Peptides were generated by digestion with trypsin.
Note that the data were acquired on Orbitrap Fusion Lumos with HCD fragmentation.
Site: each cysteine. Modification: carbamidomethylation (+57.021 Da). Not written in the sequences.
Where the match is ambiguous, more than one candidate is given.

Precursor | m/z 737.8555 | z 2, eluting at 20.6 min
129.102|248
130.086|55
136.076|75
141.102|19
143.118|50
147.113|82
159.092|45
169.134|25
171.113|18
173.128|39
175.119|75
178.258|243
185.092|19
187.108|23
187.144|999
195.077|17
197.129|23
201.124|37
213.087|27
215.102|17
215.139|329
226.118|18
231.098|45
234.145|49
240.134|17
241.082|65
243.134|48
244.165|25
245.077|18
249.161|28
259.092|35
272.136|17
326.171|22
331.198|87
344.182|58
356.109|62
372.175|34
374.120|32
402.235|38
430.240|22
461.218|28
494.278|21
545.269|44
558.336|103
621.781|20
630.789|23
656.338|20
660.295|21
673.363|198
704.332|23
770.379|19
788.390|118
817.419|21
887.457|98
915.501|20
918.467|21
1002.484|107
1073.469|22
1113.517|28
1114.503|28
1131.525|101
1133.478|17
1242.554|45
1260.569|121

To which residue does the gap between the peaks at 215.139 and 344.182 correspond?
The gap is 129.043, which matches glutamate (E), residue mass 129.043.

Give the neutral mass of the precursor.
With 1.00728 as the proton mass, (m/z − 1.00728) × 2 = 1473.696 Da.

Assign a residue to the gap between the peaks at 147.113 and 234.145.
That is a gap of 87.032, so it matches serine (S) (residue mass 87.032).

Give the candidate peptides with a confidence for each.
1) TLEEDVDDRAPSK, probability 0.99

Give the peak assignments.
129.102 y1-H2O+
130.086 y1-NH3+
147.113 y1+
185.092 internal-PS
187.108 internal-DV-CO
187.144 a2+
197.129 b2-H2O+
215.102 internal-DV
215.139 b2+
231.098 internal-EE-CO
234.145 y2+
241.082 internal-EE-H2O
243.134 internal-LE
245.077 internal-ED
259.092 internal-EE
272.136 internal-DR
326.171 b3-H2O+
331.198 y3+
344.182 b3+
356.109 internal-EED-H2O
372.175 internal-LEE
374.120 internal-EED
402.235 y4+
558.336 y5+
621.781 y11-H2O++
630.789 y11++
656.338 y6-NH3+
673.363 y6+
770.379 y7-H2O+
788.390 y7+
887.457 y8+
1002.484 y9+
1073.469 b9+
1113.517 y10-H2O+
1114.503 y10-NH3+
1131.525 y10+
1242.554 y11-H2O+
1260.569 y11+

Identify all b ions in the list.
b2, b3 and b9.

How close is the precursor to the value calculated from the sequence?
That is an error of +1.2 ppm, since the calculated m/z is 737.8546.

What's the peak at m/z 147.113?
The identity of the m/z 147.113 peak is y1+: the last residue (K), charge 1+.